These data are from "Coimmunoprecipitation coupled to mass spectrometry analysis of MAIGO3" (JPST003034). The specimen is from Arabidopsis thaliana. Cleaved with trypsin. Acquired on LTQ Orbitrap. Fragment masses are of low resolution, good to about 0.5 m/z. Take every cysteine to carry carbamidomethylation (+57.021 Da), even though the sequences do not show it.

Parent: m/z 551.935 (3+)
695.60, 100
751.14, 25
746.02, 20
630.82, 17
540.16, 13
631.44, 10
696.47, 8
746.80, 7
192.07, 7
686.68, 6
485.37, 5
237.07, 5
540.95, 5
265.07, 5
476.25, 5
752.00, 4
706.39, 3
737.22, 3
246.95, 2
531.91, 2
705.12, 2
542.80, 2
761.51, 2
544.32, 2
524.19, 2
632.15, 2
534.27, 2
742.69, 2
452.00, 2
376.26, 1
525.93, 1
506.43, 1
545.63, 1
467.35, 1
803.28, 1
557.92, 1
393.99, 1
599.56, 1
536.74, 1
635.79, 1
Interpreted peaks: 237.07 -> a2 | 246.95 -> b2-H2O | 265.07 -> b2 | 630.82 -> y10^2 | 695.60 -> y11^2 | 746.02 -> y12^2
Peptide candidates: {"YTEFYYGADQLRK": "almost certain, 99%"}
Modifications: none | Molecular formula: C77H108N18O23 | Calculated mass: 1652.7835 Da | Matched intensity: 53% | Observed mass: 1652.783 Da